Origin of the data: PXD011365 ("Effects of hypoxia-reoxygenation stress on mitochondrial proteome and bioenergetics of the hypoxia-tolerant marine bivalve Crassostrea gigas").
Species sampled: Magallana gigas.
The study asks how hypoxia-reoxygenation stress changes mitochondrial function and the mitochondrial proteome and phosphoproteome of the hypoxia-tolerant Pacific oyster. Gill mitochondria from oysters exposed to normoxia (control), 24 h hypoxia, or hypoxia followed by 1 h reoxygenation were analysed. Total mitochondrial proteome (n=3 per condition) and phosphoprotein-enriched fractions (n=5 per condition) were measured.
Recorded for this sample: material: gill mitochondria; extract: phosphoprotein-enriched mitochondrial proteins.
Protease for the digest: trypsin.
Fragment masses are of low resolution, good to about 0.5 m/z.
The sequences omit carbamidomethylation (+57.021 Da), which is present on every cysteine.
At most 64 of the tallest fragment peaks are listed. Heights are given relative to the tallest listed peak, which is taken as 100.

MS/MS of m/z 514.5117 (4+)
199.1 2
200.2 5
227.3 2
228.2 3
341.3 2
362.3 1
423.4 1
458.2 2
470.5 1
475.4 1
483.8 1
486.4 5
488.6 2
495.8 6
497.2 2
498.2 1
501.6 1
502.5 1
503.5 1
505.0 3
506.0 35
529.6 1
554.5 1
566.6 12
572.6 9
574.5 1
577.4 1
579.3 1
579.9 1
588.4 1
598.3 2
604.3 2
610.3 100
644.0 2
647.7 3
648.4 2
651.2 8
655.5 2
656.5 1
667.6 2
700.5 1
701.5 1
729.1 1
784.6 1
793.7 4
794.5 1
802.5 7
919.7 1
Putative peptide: NLIEEGLELEHEGKETSK [firm]
PTMs: none; Molecular formula: C87H143N23O34; Calculated mass: 2054.0168 Da; Precursor error: +0.4 ppm; Matched intensity: 72%; Order taken from the database: G6-L7, E8-L9, E10-K18
Peak annotations:
m/z 200.2: a2
m/z 228.2: b2
m/z 486.4: y13^3
m/z 497.2: b9-H2O^2
m/z 506.0: b9^2
m/z 566.6: y15-H2O^3
m/z 572.6: y15^3
m/z 610.3: y16^3
m/z 644.0: y11^2
m/z 647.7: y17^3
m/z 793.7: y14^2